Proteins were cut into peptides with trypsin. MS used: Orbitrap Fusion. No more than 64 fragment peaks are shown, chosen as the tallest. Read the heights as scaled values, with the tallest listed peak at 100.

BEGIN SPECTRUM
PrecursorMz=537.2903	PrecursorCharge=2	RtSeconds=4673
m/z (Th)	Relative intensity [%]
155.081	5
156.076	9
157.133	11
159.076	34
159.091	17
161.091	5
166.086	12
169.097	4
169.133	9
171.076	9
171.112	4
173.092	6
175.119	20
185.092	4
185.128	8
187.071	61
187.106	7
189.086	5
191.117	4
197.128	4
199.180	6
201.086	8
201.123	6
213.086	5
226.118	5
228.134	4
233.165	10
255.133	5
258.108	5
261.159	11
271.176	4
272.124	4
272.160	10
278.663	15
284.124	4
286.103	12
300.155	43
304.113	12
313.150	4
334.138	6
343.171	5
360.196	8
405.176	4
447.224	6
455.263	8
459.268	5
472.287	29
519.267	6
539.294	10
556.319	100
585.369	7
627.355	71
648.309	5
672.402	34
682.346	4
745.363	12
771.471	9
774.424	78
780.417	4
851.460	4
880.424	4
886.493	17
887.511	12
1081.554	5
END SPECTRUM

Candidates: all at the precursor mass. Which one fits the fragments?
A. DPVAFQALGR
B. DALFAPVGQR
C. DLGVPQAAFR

Option B. Ion types: b and y; matched: 2 for A, 11 for B and 1 for C.

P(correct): 99%
Fragment matches: 556.319 -> y5, 774.424 -> y7, 627.355 -> y6, 187.071 -> b2, 300.155 -> b3, 159.076 -> a2, 175.119 -> y1, 278.663 -> y5²⁺, 887.511 -> y8, 157.133 -> int AL-CO, 261.159 -> int LF, 539.294 -> y5-NH3, 233.165 -> int LF-CO, 272.160 -> a3, 169.133 -> int PV-CO, 185.128 -> int AL, 360.196 -> y3, 447.224 -> b4, 343.171 -> y3-NH3, 459.268 -> y4, 197.128 -> int PV, 169.097 -> int AP